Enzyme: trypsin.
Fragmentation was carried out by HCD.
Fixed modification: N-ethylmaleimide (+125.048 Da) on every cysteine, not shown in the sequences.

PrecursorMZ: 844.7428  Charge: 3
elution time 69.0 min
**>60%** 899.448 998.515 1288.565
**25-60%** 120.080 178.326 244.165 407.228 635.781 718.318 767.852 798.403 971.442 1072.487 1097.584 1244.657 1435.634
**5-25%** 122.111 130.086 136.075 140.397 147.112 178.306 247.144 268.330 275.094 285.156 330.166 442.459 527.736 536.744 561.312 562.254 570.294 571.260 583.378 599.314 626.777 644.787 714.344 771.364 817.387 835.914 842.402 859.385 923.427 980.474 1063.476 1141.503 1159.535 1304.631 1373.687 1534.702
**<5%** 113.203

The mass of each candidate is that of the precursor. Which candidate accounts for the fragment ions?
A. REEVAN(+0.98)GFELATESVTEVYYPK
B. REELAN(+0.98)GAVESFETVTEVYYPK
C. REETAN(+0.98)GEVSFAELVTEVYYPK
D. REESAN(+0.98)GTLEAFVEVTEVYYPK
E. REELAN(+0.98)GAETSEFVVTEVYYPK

Answer: E
For the b and y ions, the match counts are 10 for A, 15 for B, 10 for C, 13 for D and 25 for E.

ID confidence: near certain, 99%
Peak assignments: {"120.080": "imm F", "130.086": "y1-NH3", "136.075": "imm Y", "147.112": "y1", "244.165": "y2", "247.144": "FV internal", "330.166": "VTE internal", "407.228": "y3", "527.736": "b10-H2O²⁺", "536.744": "b10²⁺", "570.294": "y4", "571.260": "b11-H2O²⁺", "599.314": "b5", "635.781": "b12-H2O²⁺", "644.787": "b12²⁺", "714.344": "b6", "718.318": "b13²⁺", "767.852": "b14²⁺", "771.364": "b7", "798.403": "y6", "817.387": "b15²⁺", "842.402": "b8", "859.385": "b16-NH3²⁺", "899.448": "y7", "923.427": "b17-H2O²⁺", "971.442": "b9", "998.515": "y8", "1072.487": "b10", "1097.584": "y9", "1141.503": "b11-H2O", "1159.535": "b11", "1244.657": "y10", "1288.565": "b12", "1373.687": "y11", "1435.634": "b13", "1534.702": "b14"}